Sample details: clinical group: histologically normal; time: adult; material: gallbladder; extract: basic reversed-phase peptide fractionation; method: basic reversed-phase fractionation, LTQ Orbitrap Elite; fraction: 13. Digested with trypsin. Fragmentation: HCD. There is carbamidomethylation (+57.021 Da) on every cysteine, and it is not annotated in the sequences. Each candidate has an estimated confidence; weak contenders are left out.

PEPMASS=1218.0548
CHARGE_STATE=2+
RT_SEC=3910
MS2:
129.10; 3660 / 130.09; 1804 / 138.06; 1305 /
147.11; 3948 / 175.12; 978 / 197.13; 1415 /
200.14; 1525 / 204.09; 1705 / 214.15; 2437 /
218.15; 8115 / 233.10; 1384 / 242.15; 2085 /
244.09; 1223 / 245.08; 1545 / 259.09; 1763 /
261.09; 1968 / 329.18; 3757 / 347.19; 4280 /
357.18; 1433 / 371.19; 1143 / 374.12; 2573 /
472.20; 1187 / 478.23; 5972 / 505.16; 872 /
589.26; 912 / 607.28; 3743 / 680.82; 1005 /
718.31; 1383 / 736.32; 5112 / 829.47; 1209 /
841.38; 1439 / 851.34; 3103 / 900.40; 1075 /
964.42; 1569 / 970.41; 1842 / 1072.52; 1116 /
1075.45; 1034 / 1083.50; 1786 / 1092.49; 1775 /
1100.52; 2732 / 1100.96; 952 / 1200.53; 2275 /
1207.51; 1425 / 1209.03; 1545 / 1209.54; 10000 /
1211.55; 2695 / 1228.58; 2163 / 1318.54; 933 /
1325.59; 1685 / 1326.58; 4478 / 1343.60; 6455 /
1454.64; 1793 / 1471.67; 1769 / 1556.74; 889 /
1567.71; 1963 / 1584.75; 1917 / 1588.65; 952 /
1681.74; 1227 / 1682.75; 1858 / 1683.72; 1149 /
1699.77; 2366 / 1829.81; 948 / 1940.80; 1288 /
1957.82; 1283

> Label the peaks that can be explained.
y1+: 147.11
y2+: 218.15
y3+: 347.19
y4+: 478.23
y5+: 607.28
y6+: 736.32
y7+: 851.34
y8+: 964.42
y9+: 1092.49
y10+: 1207.51
b2+: 242.15
b3+: 371.19
b7+: 900.40
b9+: 1100.52
b10+: 1228.58
b11+: 1343.60
b12+: 1471.67
b13+: 1584.75
b14+: 1699.77
y1-H2O+: 129.10
y1-NH3+: 130.09
y2-H2O+: 200.14
y3-H2O+: 329.18
y5-H2O+: 589.26
y6-H2O+: 718.31
y9-NH3+: 1075.45
y11-NH3+: 1318.54
b8-NH3+: 970.41
b9-NH3+: 1083.50
b10-NH3+: 1211.55
b11-H2O+: 1325.59
b11-NH3+: 1326.58
b12-NH3+: 1454.64
b13-NH3+: 1567.71
b14-NH3+: 1682.75
b14-H2O++: 841.38
b18-NH3++: 1100.96
a2+: 214.15
p-H2O++: 1209.03
p-NH3++: 1209.54
internal EM-CO: 233.10
internal QD: 244.09
internal DE: 245.08
internal EE: 259.09
internal EM: 261.09
internal LQD: 357.18
internal DEE: 374.12
internal DQLD: 472.20
internal DEEM: 505.16

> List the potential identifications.
1) QLEEERN(deam)SLQDQLDEEMEAK (prob. 0.99)

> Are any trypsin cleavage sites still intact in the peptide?
Yes: after R6 (1 in all).

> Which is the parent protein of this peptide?
Myosin-11 (MYH11, P35749), residues 1340 to 1359.

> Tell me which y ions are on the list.
y1, y2, y3, y4, y5, y6, y7, y8, y9 and y10.